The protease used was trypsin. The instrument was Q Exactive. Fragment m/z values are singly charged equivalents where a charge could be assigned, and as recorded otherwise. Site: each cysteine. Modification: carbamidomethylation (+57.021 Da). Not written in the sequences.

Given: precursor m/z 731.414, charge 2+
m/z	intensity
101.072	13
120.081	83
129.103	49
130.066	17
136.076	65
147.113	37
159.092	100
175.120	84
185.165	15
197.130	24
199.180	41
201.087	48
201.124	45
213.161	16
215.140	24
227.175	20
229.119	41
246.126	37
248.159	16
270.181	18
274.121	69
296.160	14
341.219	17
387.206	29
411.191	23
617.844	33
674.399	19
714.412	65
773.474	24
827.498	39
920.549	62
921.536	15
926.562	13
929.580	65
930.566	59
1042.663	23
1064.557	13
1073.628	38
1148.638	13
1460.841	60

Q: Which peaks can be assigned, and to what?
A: 120.081 immonium F | 129.103 y1-H2O | 147.113 y1 | 201.087 b2 | 296.160 b3-H2O | 411.191 b4-H2O | 674.399 y6 | 773.474 y7 | 920.549 y8 | 1148.638 y10

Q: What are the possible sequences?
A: EAIDIFVSDLLVK
Certainty: 99%

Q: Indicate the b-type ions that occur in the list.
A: b2.

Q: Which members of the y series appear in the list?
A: y1, y6, y7, y8 and y10.

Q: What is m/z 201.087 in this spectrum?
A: The peak at m/z 201.087 comes from b2, that is, the first 2 residues (EA), charge 1+.